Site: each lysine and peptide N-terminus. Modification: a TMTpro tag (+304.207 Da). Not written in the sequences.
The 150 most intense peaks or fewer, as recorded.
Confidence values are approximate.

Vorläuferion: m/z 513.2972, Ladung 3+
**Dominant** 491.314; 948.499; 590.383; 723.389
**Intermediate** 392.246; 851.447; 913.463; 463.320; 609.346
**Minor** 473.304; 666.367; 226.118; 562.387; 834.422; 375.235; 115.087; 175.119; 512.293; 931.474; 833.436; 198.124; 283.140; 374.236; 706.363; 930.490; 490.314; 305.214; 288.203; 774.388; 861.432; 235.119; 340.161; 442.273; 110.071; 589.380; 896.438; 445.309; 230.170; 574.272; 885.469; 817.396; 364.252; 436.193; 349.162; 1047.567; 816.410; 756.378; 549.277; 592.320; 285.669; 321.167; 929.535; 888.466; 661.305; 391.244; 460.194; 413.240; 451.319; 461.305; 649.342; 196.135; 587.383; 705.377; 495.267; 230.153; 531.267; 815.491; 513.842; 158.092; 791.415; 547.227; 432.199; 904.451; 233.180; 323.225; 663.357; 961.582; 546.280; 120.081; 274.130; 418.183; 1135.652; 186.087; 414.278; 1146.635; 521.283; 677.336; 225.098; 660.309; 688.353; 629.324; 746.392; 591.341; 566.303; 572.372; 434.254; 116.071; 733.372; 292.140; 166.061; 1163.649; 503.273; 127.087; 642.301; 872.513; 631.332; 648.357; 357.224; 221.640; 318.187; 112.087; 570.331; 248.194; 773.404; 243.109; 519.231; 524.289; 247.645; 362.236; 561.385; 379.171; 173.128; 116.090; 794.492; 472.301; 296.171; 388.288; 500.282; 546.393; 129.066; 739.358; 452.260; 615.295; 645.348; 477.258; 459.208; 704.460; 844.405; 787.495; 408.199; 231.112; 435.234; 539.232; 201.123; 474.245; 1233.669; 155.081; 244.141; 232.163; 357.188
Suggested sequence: SVVPQGGPHSLR [secure, 99%]
PTMs: only the fixed ones | Molecular formula: C61[13C]7H113N19[15N]2O19 | Error: +0.0 ppm | Explained intensity: 82% | Backbone bonds with an ion: 10 of 11
Peak identities:
- y1, 175.119
- y2, 288.203
- y3, 375.235
- y5, 609.346
- y6, 666.367
- y7, 723.389
- y8, 851.447
- y9, 948.499
- y10, 1047.567
- y10^2, 524.289
- y11, 1146.635
- b1, 392.246
- b2, 491.314
- b3, 590.383
- b5, 815.491
- b6, 872.513
- b7, 929.535
- b9, 1163.649
- y1-NH3, 158.092
- y3-H2O, 357.224
- y4-NH3, 495.267
- y4-H2O^2, 247.645
- y5-H2O, 591.341
- y5-NH3, 592.320
- y5-H2O^2, 296.171
- y6-H2O, 648.357
- y6-NH3, 649.342
- y7-H2O, 705.377
- y7-NH3, 706.363
- y8-H2O, 833.436
- y8-NH3, 834.422
- y9-H2O, 930.490
- y9-NH3, 931.474
- b2-H2O, 473.304
- b3-H2O, 572.372
- a1, 364.252
- a2, 463.320
- a3, 562.387
- a5, 787.495
- a9, 1135.652
- internal-GP-CO, 127.087
- internal-GP, 155.081
- internal-SL-CO, 173.128
- internal-QG, 186.087
- internal-PQ-CO, 198.124
- internal-SL, 201.123
- internal-HS, 225.098
- internal-PQ, 226.118
- internal-PH, 235.119
- internal-QGG, 243.109
- internal-PQG, 283.140
- internal-GPH, 292.140
- internal-PQGG, 340.161
- internal-GGPH, 349.162
- internal-GPHS, 379.171
- internal-PHSL, 435.234
- internal-PQGGPH, 574.272
- imm. H, 110.071
- imm. R-NH3, 112.087
- tag ion, 305.214

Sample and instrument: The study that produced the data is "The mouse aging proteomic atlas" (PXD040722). Species sampled: Mus musculus. Proteins were subjected to digestion with trypsin. The measurements were made on Orbitrap Fusion Lumos.